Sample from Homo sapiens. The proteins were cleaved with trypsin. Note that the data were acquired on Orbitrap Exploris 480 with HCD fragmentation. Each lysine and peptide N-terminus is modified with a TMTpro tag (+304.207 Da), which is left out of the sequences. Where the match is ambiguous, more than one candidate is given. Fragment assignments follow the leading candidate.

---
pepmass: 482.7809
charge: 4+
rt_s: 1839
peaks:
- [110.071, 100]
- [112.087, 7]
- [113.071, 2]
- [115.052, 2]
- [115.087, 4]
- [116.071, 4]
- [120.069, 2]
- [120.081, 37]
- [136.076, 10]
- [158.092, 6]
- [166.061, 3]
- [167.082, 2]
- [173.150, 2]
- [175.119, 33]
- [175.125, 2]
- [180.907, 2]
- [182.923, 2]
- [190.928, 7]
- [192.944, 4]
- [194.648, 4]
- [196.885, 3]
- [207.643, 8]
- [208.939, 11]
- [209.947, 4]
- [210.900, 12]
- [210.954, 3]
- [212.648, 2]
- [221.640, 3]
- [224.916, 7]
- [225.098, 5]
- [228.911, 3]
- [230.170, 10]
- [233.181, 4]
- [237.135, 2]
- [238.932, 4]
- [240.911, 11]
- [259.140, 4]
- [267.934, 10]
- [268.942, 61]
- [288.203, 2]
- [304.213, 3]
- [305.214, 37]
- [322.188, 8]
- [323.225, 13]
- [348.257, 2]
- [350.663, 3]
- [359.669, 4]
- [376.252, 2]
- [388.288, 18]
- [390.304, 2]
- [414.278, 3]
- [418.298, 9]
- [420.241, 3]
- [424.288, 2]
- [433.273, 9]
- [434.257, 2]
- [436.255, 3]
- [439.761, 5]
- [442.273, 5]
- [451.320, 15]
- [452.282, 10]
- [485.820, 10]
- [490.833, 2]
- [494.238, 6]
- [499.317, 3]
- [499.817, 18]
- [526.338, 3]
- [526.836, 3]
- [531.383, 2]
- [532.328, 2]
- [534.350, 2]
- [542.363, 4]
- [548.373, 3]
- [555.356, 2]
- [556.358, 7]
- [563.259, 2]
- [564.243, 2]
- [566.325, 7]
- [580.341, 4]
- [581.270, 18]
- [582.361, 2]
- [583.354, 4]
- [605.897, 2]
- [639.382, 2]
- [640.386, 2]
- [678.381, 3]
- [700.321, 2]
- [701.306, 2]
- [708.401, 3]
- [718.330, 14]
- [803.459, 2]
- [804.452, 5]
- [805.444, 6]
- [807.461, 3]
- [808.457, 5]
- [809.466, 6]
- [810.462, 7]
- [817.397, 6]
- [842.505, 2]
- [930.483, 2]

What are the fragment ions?
y1 +R at 175.119; y4 +SMT at 494.238; y5 +S at 581.270; y6 +H at 718.330; y6²⁺ at 359.669; y7 +V at 817.397; y8 +I at 930.483; b1 +F at 452.282; b2 +N at 566.325; b3²⁺ +K at 499.817; b4²⁺ +I at 556.358; b5²⁺ +V at 605.897; y1-NH3 at 158.092; y2-NH3 at 259.140; y5-H2O at 563.259; y5-NH3 at 564.243; y6-H2O at 700.321; y6-NH3 at 701.306; y6-H2O²⁺ at 350.663; a1 at 424.288; H immonium at 110.071; R-NH3 immonium at 112.087; F immonium at 120.081; cleaved tag at 305.214

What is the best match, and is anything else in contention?
FNKIVHSSMTR [firm, 99%]

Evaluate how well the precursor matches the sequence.
The theoretical m/z is 482.7812, which gives an error of -0.7 ppm.

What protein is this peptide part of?
Serine/threonine-protein phosphatase PGAM5, mitochondrial (PGAM5, Q96HS1), residues 142 to 152.

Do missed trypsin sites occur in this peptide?
Number missed: 1, directly after K3.

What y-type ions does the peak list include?
y1, y4, y5, y6, y7 and y8.